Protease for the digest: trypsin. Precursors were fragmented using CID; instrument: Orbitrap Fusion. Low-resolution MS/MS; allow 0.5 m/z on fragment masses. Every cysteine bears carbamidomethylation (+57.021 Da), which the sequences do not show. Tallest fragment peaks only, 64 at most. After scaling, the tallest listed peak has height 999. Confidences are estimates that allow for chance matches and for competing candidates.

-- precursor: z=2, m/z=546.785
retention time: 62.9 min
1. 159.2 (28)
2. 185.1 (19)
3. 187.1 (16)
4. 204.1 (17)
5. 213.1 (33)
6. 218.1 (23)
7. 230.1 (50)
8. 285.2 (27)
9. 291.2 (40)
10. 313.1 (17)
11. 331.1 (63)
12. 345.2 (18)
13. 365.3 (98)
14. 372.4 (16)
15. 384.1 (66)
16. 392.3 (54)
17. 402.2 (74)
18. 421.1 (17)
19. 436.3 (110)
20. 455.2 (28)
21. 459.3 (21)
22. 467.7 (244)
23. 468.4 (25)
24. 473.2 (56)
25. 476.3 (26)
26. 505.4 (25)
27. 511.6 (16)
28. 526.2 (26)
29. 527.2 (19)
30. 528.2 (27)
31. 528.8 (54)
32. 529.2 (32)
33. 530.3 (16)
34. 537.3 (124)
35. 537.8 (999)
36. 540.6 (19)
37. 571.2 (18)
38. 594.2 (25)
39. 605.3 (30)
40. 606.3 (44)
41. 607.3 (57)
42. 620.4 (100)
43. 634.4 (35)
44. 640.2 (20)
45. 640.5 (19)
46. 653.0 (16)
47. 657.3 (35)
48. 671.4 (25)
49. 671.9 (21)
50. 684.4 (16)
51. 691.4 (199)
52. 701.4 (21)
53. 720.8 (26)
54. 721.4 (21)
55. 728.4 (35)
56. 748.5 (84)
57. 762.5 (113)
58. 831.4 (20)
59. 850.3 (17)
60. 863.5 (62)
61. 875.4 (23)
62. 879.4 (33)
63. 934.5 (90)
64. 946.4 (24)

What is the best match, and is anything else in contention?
{"DNTAAAIAFAK": "confident"}

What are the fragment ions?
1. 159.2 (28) ?
2. 185.1 (19) ?
3. 187.1 (16) ?
4. 204.1 (17) ?
5. 213.1 (33) b2-NH3+
6. 218.1 (23) y2+
7. 230.1 (50) b2+
8. 285.2 (27) ?
9. 291.2 (40) ?
10. 313.1 (17) ?
11. 331.1 (63) b3+
12. 345.2 (18) ?
13. 365.3 (98) y3+
14. 372.4 (16) ?
15. 384.1 (66) b4-H2O+
16. 392.3 (54) ?
17. 402.2 (74) b4+
18. 421.1 (17) ?
19. 436.3 (110) y4+
20. 455.2 (28) b5-H2O+
21. 459.3 (21) ?
22. 467.7 (244) ?
23. 468.4 (25) ?
24. 473.2 (56) b5+
25. 476.3 (26) ?
26. 505.4 (25) ?
27. 511.6 (16) ?
28. 526.2 (26) b6-H2O+
29. 527.2 (19) ?
30. 528.2 (27) ?
31. 528.8 (54) ?
32. 529.2 (32) ?
33. 530.3 (16) ?
34. 537.3 (124) ?
35. 537.8 (999) p-H2O++
36. 540.6 (19) ?
37. 571.2 (18) ?
38. 594.2 (25) ?
39. 605.3 (30) ?
40. 606.3 (44) ?
41. 607.3 (57) ?
42. 620.4 (100) y6+
43. 634.4 (35) ?
44. 640.2 (20) ?
45. 640.5 (19) ?
46. 653.0 (16) ?
47. 657.3 (35) b7+
48. 671.4 (25) ?
49. 671.9 (21) ?
50. 684.4 (16) ?
51. 691.4 (199) y7+
52. 701.4 (21) ?
53. 720.8 (26) ?
54. 721.4 (21) ?
55. 728.4 (35) b8+
56. 748.5 (84) ?
57. 762.5 (113) y8+
58. 831.4 (20) ?
59. 850.3 (17) ?
60. 863.5 (62) y9+
61. 875.4 (23) b9+
62. 879.4 (33) ?
63. 934.5 (90) ?
64. 946.4 (24) b10+

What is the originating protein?
PDZ domain-containing protein (AB1Y20_016815, A0AB34ICC3), residues 41 to 51.